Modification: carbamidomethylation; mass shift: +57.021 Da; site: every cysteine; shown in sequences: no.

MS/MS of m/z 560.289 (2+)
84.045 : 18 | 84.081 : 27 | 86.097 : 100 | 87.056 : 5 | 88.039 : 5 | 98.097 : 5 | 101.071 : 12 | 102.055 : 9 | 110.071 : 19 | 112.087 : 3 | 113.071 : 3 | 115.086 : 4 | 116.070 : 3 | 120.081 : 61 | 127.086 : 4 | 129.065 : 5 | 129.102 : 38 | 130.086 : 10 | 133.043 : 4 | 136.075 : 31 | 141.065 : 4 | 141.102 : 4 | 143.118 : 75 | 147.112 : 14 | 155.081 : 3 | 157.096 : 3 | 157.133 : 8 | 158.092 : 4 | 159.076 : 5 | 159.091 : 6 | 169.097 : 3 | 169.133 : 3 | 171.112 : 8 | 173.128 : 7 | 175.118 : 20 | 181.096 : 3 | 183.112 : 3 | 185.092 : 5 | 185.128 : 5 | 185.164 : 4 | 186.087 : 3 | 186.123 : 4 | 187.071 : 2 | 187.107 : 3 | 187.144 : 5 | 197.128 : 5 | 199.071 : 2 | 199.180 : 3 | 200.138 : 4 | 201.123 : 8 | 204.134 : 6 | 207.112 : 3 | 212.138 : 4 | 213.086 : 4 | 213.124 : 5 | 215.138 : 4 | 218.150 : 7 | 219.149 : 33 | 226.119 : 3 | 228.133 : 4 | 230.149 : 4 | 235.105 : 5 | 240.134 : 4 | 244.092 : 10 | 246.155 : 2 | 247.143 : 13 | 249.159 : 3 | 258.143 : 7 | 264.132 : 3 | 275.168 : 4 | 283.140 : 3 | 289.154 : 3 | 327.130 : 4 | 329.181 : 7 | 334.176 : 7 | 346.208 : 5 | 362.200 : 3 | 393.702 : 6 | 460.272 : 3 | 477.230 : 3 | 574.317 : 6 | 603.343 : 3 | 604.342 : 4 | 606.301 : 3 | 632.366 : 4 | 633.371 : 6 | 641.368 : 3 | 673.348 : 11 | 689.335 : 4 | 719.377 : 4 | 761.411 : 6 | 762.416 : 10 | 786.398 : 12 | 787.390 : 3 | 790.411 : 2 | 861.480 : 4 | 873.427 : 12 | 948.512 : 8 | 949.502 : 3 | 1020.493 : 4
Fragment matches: 84.05 -> Imm-E-H2O | 84.08 -> Imm-K-NH3 | 86.10 -> Imm-L/I | 87.06 -> Imm-N | 88.04 -> Imm-D | 102.06 -> Imm-E | 120.08 -> Imm-F | 129.10 -> y1-H2O | 130.09 -> y1-NH3 | 147.11 -> y1 | 200.14 -> y2-H2O | 201.12 -> y2-NH3 | 218.15 -> y2 | 219.15 -> a2 | 247.14 -> b2 | 327.13 -> internal-PDN | 329.18 -> y3-H2O | 334.18 -> b3 | 393.70 -> y7++ | 460.27 -> y4 | 574.32 -> y5 | 689.34 -> y6 | 786.40 -> y7 | 873.43 -> y8 | 1020.49 -> y9
Candidates: {"VFSPDNLEAK": "99%"}
Mods: none
Matched intensity: 47%
Protein: GB1/RHD3-type G domain-containing protein (PTTT1_LOCUS41176, A0A8J9SD26)
Location: 361-370
Protein's organism: Phaeodactylum tricornutum
Measured neutral mass: 1118.563 Da
Another precursor seems to contribute: VAYIPVDGTGK, 2+, precursor 560.31. Ions: 171.11 -> b2 | 204.13 -> y2 | 362.20 -> y4 | 477.23 -> y5 | 673.35 -> y7 | 949.50 -> y9

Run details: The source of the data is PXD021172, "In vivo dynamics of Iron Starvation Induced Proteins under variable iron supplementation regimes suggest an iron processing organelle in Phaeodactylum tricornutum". In terms of species, the sample is from Phaeodactylum tricornutum. Sample details: material: cells. Proteins were cut into peptides with trypsin. Spectra from Q Exactive Plus.